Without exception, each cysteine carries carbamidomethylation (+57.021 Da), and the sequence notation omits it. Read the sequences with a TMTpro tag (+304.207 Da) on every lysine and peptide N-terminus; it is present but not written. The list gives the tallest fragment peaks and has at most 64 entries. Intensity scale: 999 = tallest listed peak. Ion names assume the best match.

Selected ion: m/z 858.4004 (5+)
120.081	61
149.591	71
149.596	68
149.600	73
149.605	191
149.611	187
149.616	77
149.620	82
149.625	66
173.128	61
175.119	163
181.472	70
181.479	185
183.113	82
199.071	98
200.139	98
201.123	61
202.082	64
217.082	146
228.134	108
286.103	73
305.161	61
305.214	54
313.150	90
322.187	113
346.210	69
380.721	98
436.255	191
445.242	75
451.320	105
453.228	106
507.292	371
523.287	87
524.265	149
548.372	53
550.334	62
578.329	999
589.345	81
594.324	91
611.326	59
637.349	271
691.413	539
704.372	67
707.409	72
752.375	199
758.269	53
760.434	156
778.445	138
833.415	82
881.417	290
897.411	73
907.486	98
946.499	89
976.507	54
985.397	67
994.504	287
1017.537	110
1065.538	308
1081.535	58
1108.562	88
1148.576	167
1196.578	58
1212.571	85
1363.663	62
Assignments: 175.119 [y1], 322.187 [y2], 453.228 [y3], 524.265 [y4], 637.349 [y5], 752.375 [y6], 881.417 [y7], 1065.538 [y9], 1212.571 [y10], 436.255 [b1], 507.292 [b2], 578.329 [b3], 691.413 [b4], 778.445 [b5], 907.486 [b6], 1108.562 [b8], 305.161 [y2-NH3], 1148.576 [y10-CH4SO], 1363.663 [y12-CH4SO], 760.434 [b5-H2O], 976.507 [b7-H2O], 550.334 [a3], 173.128 [int IS-CO], 183.113 [int IS-H2O], 199.071 [int SE-H2O], 200.139 [int NI-CO], 201.123 [int IS], 202.082 [int SN], 217.082 [int SE], 228.134 [int NI], 313.150 [int PSQ], 120.081 [Imm-F], 305.214 [intact tag]
Ranking:
1) MAAISESNINLCGSHCGVSIGEDGPSQM[Oxidation]ALEDLAMFR (prob. 90%)
Chemical formula: C171[13C]7H288N48[15N]2O62S5; Monoisotopic mass: 4286.9699 Da; Mass error: -1.0 ppm; Neutral mass: 4286.966 Da; Residues whose order the peaks leave open: S7-N8, I9-Q27, A29-L30

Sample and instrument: The study's record names Homo sapiens and Mus musculus. Sample conditions: run type: fraction series; material: hippocampus; tmt channels: wild type and Crbn knockout mice (4 each); fraction: 10. Protease for the digest: trypsin. Spectra from Orbitrap Eclipse, fragmentation method HCD.